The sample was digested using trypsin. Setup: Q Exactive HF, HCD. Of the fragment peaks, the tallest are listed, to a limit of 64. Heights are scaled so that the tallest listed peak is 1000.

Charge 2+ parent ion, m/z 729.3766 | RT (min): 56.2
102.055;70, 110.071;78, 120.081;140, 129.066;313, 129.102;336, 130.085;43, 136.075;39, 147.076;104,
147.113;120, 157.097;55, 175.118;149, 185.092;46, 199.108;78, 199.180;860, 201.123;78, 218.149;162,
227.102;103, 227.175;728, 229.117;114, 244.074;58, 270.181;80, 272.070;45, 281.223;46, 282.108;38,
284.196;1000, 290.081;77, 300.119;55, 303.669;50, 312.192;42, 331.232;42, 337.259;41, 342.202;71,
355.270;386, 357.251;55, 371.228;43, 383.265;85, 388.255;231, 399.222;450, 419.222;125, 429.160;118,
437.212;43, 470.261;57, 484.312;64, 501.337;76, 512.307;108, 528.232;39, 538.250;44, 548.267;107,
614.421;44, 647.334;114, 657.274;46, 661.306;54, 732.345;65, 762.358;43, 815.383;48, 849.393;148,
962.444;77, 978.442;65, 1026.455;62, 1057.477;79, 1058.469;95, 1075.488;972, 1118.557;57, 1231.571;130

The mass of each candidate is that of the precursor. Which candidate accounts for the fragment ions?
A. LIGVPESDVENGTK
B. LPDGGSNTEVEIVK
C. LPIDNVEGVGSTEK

Result: A, LIGVPESDVENGTK.

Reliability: 0.99
Peak identities:
mz,ion
102.055,imm. E
129.102,y(1)-H2O
130.085,y(1)-NH3
147.113,y(1)
157.097,internal GV
199.108,internal PE-CO
199.180,a(2)
201.123,internal VE-CO
227.102,internal PE
227.175,b(2)
229.117,internal VE
270.181,internal IGV
284.196,b(3)
355.270,a(4)
383.265,b(4)
419.222,y(4)
429.160,internal PESD
528.232,internal PESDV
538.250,y(10)(2+)
548.267,y(5)
647.334,y(6)
657.274,internal PESDVE
762.358,y(7)
849.393,y(8)
978.442,y(9)
1057.477,y(10)-H2O
1058.469,y(10)-NH3
1075.488,y(10)
1231.571,y(12)